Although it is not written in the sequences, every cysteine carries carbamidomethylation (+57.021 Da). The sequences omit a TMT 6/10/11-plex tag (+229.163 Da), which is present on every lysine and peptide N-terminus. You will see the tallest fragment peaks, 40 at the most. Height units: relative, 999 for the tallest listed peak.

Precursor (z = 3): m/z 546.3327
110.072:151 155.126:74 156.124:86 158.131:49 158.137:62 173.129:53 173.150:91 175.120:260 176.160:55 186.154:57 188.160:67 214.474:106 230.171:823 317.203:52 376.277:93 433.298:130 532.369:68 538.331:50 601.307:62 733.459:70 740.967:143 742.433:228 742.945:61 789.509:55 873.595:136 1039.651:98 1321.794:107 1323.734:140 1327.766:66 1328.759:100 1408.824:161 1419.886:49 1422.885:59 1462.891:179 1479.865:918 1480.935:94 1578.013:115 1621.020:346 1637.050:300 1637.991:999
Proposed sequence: SGTSGEKVGK (prob. 90%)
Modified residues: only the fixed ones | Chemical formula: C62[13C]12H128N15[15N]3O22 | Monoisotopic mass: 1635.9764 Da | Bonds covered: 4 of 9 | Source protein: Kinesin-like protein KIF13B (KIF13B, Q9NQT8) | Protein's organism: Homo sapiens | Observed mass: 1635.976 Da | Residues the ladder does not order: G2-K7
Peak annotations: {"y1 +K": 376.277, "y2 +G": 433.298, "y3 +V": 532.369, "b1 +S": 317.203, "b5-H2O": 601.307, "cleaved tag": 230.171}

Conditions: The sample under study is from Homo sapiens. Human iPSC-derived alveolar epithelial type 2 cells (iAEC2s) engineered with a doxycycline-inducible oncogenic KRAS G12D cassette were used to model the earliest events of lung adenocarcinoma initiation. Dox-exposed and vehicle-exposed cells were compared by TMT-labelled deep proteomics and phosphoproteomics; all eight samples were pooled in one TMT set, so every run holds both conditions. Conditions of this sample: strain: iPSC line with NKX2-1 GFP and SFTPC tdTomato reporters; material: iPSC-derived alveolar epithelial type 2 cells; genotype: doxycycline-inducible KRAS G12D in AAVS1; extract: whole proteome; tmt mix: doxycycline vs vehicle. Peptides were generated by digestion with trypsin. Acquisition was done on Q Exactive HF-X. Fragment peaks have been charge-reduced to 1+ wherever their charge could be determined.